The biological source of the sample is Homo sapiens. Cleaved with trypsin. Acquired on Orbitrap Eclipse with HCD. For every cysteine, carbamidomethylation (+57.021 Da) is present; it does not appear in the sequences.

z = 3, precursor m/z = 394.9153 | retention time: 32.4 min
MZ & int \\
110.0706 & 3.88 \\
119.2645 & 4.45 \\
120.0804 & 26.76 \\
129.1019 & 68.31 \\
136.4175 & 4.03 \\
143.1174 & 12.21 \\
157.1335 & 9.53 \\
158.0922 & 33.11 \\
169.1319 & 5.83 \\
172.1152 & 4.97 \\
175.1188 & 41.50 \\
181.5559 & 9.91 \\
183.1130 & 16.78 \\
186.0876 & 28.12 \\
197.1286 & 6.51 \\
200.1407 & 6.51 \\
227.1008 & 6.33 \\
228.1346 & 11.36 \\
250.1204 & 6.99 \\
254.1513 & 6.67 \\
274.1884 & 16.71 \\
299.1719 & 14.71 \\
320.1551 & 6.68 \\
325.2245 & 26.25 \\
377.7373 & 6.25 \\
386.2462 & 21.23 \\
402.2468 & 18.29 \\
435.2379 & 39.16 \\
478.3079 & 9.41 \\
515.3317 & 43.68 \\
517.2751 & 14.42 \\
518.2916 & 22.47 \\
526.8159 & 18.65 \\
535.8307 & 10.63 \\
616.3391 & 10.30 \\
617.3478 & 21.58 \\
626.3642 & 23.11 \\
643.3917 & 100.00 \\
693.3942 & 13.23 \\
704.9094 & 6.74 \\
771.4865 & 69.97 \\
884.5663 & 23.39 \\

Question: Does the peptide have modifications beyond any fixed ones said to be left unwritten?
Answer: No modifications to list.

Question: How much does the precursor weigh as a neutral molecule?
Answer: Multiplying (m/z − 1.00728) by 3 gives a neutral mass of 1181.724 Da.

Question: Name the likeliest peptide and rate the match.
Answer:
  INALKQLQVR | very strong

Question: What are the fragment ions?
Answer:
y1-NH3 158.0922
y1 175.1188
int NA 186.0876
a2 200.1407
b2 228.1346
y2 274.1884
b3 299.1719
y6-NH3²⁺ 377.7373
y6²⁺ 386.2462
y3 402.2468
y8²⁺ 478.3079
y4 515.3317
y9-NH3²⁺ 526.8159
y5-NH3 626.3642
y5 643.3917
y6 771.4865
y7 884.5663

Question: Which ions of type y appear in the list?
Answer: y1, y2, y3, y4, y5, y6, y7 and y8.